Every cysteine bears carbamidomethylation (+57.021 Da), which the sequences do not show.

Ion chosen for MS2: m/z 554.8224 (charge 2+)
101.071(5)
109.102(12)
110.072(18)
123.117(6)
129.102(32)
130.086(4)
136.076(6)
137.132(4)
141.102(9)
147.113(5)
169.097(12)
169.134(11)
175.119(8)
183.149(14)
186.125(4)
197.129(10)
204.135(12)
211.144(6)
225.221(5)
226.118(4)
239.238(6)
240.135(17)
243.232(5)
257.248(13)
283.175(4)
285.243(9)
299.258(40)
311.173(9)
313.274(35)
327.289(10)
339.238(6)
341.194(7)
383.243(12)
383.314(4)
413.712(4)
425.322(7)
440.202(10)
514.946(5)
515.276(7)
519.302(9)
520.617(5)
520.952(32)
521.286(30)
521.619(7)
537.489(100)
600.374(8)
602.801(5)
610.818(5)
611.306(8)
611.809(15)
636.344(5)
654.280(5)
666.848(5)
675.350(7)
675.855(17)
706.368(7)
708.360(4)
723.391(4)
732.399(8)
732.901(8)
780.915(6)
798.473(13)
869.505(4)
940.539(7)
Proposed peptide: APAAPTPLKDK
Confidence: highly likely
Modified residues: none
Theoretical neutral mass: 1107.6288 Da
Precursor mass error: +1.3 ppm
Matched intensity: 19%
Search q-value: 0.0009
From protein: Bacterial DNA-binding family protein (C7S16_6583, A0AAW9CSK5)
Observed mass: 1107.630 Da
Fragment ions:
101.071(5) "none"
109.102(12) "none"
110.072(18) "none"
123.117(6) "none"
129.102(32) "y1-H2O"
130.086(4) "y1-NH3"
136.076(6) "none"
137.132(4) "none"
141.102(9) "a2"
147.113(5) "y1"
169.097(12) "b2"
169.134(11) "none"
175.119(8) "none"
183.149(14) "none"
186.125(4) "none"
197.129(10) "none"
204.135(12) "none"
211.144(6) "none"
225.221(5) "none"
226.118(4) "none"
239.238(6) "none"
240.135(17) "b3"
243.232(5) "none"
257.248(13) "none"
283.175(4) "a4"
285.243(9) "none"
299.258(40) "none"
311.173(9) "b4"
313.274(35) "none"
327.289(10) "none"
339.238(6) "none"
341.194(7) "none"
383.243(12) "none"
383.314(4) "none"
413.712(4) "none"
425.322(7) "none"
440.202(10) "none"
514.946(5) "none"
515.276(7) "none"
519.302(9) "y10^2"
520.617(5) "none"
520.952(32) "none"
521.286(30) "none"
521.619(7) "none"
537.489(100) "none"
600.374(8) "y5"
602.801(5) "none"
610.818(5) "none"
611.306(8) "none"
611.809(15) "none"
636.344(5) "none"
654.280(5) "none"
666.848(5) "none"
675.350(7) "none"
675.855(17) "none"
706.368(7) "none"
708.360(4) "none"
723.391(4) "none"
732.399(8) "none"
732.901(8) "none"
780.915(6) "none"
798.473(13) "y7"
869.505(4) "y8"
940.539(7) "y9"

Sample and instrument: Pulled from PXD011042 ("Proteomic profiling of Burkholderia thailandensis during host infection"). Species in the dataset: Homo sapiens and Burkholderia thailandensis. Sample details: extract: total lysate (input); fraction: gel band 9. Protein cleavage by trypsin. The instrument used was Q Exactive.